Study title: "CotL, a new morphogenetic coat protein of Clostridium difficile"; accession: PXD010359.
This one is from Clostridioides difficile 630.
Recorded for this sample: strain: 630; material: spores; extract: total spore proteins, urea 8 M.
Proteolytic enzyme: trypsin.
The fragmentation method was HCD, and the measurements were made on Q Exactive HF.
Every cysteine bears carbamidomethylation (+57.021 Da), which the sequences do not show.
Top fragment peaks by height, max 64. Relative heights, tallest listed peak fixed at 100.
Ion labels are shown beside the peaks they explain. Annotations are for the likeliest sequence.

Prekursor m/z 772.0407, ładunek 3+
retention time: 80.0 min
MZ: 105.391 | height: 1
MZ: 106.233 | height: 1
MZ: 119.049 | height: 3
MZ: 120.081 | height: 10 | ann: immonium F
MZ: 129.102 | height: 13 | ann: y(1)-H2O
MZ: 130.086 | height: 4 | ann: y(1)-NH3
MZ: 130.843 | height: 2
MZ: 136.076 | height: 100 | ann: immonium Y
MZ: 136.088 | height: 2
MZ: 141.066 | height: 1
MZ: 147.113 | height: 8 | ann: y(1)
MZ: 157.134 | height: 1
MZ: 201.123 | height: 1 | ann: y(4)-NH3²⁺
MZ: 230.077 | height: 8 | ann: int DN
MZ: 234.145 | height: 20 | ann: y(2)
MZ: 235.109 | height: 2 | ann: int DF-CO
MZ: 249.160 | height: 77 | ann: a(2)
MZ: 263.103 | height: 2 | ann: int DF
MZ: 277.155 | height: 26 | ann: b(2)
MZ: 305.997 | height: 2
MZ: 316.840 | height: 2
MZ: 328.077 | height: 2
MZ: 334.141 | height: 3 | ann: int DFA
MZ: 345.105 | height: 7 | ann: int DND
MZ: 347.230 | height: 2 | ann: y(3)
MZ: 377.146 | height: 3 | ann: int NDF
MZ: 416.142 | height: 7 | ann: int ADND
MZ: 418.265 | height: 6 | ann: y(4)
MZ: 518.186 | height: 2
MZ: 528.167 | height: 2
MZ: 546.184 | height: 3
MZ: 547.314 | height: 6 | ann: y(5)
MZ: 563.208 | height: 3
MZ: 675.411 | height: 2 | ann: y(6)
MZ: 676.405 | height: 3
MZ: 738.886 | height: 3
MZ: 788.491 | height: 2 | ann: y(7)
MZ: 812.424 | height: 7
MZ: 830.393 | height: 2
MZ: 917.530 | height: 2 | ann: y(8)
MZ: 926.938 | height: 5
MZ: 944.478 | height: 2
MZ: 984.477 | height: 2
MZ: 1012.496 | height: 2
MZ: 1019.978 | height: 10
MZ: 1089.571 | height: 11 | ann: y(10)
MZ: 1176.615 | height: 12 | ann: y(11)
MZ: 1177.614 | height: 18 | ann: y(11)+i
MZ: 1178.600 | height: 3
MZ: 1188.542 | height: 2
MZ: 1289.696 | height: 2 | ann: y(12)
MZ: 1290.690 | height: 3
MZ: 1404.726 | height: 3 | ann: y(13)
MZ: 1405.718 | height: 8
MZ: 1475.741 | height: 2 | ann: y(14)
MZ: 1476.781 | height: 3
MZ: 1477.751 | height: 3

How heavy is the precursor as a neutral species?
The value is 2313.100 Da, the product of (m/z − 1.00728) and 3.

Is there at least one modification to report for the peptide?
Modifications to report: none.

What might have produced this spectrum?
* YLADNDFADLSGDELKEAISK 99%

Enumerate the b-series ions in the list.
b2.

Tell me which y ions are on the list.
y1, y2, y3, y4, y5, y6, y7, y8, y10, y11, y12, y13 and y14.

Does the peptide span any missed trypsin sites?
Uncut after K16; total 1.

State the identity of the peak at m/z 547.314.
The peak at m/z 547.314 belongs to y(5), i.e. the last 5 residues (EAISK), charge 1+.